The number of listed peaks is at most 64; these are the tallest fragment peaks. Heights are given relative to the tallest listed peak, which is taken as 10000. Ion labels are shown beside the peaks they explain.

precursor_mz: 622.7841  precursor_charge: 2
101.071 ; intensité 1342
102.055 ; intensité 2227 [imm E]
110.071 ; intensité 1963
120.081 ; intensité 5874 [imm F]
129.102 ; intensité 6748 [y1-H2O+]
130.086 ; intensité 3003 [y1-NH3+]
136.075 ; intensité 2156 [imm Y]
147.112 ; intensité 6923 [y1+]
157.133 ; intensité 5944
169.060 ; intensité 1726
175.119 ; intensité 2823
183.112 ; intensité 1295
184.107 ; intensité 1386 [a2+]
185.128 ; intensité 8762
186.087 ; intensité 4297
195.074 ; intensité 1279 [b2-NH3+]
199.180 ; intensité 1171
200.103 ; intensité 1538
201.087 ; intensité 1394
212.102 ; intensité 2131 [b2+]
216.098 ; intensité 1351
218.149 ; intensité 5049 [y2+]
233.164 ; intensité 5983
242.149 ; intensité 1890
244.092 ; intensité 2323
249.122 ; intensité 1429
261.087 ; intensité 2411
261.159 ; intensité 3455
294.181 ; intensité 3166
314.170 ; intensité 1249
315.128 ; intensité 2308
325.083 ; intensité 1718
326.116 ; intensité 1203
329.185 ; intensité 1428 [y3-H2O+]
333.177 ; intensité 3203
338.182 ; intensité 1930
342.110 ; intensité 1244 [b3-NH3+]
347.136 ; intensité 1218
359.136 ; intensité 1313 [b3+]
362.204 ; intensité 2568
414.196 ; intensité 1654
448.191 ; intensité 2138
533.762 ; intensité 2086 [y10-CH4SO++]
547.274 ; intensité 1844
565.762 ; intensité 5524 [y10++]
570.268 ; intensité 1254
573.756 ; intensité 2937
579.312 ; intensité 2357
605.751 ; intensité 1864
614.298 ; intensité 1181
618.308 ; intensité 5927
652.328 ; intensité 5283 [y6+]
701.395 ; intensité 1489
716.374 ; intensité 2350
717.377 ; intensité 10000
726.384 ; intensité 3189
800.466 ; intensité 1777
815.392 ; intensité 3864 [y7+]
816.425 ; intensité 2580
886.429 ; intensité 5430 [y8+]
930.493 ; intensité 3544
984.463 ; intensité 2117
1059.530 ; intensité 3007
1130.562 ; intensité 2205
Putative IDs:
1) NPM[+15.9949]AYGFTEAK, 0.99
Modifications: oxidation on M3; Theoretical neutral mass: 1243.5543 Da; Precursor mass error: -0.5 ppm; Bond coverage: 7 of 10; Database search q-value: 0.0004; Measured neutral mass: 1243.554 Da

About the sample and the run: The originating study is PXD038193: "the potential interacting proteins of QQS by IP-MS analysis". Derived from Arabidopsis thaliana. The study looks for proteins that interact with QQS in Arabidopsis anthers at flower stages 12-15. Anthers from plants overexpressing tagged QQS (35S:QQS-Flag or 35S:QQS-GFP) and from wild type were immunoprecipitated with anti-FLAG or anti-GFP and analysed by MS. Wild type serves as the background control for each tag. The sample: material: anthers; time: flower stage 12-15; genotype: wild type; extract: anti-FLAG immunoprecipitation. The enzyme used for digestion was trypsin. Tandem mass spectra were obtained on LTQ by means of HCD fragmentation.